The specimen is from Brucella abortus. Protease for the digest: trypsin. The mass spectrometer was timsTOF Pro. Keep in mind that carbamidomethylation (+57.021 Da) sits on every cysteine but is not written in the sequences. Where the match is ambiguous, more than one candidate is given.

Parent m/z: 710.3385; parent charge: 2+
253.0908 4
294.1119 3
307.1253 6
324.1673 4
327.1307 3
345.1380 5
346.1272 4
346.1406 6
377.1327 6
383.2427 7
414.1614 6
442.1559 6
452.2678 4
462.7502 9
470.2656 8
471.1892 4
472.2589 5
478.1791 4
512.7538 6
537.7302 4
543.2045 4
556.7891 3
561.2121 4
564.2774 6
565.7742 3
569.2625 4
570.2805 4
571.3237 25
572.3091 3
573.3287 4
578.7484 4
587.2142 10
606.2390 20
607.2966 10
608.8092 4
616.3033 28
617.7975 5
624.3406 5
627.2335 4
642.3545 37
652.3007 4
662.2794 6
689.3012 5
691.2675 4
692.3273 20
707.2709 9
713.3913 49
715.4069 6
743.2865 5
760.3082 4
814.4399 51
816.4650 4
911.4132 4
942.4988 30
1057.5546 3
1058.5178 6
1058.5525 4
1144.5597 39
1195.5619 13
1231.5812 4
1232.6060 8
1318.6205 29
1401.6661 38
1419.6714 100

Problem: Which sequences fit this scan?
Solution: TSSSDQTAATSHVK
Chance of being right: 99%

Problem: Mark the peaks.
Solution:
324.1673: int. SHV
345.1380: b4-H2O
377.1327: int. SSSD
383.2427: y3
452.2678: y4-H2O
462.7502: y9-H2O²⁺
470.2656: y4
478.1791: b5
564.2774: y11-NH3²⁺
571.3237: y5
578.7484: b12-H2O²⁺
606.2390: b6
607.2966: y12-H2O²⁺
616.3033: y12²⁺
624.3406: y6-H2O
642.3545: y6
707.2709: b7
713.3913: y7
760.3082: b8-H2O
814.4399: y8
942.4988: y9
1144.5597: y11
1231.5812: y12
1318.6205: y13
1419.6714: precursor

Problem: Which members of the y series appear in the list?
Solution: y3, y4, y5, y6, y7, y8, y9, y11, y12 and y13.

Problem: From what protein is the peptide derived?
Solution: Lipoprotein, hypothetical (BruAb1_2120, Q57AB8), residues 34 to 47.